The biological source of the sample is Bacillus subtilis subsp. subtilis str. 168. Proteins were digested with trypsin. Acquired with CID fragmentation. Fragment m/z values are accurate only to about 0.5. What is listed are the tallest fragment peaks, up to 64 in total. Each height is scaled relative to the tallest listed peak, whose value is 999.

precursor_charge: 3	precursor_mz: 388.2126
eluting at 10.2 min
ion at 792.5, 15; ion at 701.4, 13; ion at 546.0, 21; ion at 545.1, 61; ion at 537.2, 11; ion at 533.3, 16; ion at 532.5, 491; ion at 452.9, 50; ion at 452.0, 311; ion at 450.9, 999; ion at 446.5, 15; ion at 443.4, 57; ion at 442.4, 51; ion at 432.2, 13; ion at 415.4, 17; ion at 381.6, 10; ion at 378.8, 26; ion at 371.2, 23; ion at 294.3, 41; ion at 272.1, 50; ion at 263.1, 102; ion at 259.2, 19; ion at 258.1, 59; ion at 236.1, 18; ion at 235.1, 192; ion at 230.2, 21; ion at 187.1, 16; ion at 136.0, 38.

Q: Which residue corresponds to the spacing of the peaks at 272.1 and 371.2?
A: The gap comes to 99.1. The residue that fits is valine (V), residue mass 99.1.

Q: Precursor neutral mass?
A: Neutral mass: 1161.616 Da; formula: (m/z − 1.00728) × 3.

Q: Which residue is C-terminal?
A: Arginine (R).

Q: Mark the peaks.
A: 136.0 is imm Y | 235.1 is a2 | 263.1 is b2 | 272.1 is y2 | 371.2 is y3 | 450.9 is y8²⁺ | 532.5 is y9²⁺ | 701.4 is y6

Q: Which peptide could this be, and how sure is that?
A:
* VYAKSNEVPR - 99%

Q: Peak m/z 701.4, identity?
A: m/z 701.4 is assigned as y6, that is, the last 6 residues (SNEVPR), charge 1+.

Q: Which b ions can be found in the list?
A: b2.

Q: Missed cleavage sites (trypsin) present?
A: 1, after K4.